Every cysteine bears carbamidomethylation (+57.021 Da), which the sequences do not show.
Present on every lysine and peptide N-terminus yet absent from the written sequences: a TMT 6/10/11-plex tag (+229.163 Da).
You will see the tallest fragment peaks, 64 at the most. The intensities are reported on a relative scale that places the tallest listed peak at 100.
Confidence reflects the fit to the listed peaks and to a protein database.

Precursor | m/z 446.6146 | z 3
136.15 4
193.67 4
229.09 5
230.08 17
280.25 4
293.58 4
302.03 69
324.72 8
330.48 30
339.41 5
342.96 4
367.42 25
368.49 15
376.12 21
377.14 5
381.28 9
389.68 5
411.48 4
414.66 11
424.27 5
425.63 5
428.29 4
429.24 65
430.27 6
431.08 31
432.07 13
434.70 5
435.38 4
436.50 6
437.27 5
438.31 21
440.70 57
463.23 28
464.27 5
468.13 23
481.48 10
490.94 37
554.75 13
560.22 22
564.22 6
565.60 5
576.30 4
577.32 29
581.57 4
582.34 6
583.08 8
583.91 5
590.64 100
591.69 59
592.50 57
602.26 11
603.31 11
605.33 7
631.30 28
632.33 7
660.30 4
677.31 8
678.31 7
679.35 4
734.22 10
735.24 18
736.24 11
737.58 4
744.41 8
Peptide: RVYLNSK
Match confidence: high
Elemental formula: C55[13C]8H106N14[15N]2O15
Share of listed intensity explained: 29%
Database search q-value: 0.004
Neutral mass: 1336.822 Da
Fragment ions:
136.15,imm. Y
376.12,y1
377.14,y1 13C
381.28,b4++
429.24,b5-H2O++
438.31,b5++
440.70,prec-H2O+++
463.23,y2
464.27,y2 13C
560.22,y3-NH3
577.32,y3
631.30,b3-NH3
632.33,b3-NH3 13C

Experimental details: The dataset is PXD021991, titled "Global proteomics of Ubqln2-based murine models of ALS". Species listed for the study: Homo sapiens and Mus musculus. Sample conditions: material: hippocampus; tmt channels: Ubqln2 knockout and wild type littermates mixed; method: TMT10-plex SPS-MS3, Orbitrap Fusion; fraction: 4. Protease used: trypsin. MS/MS fragmentation: CID. Fragment m/z values are accurate only to about 0.5.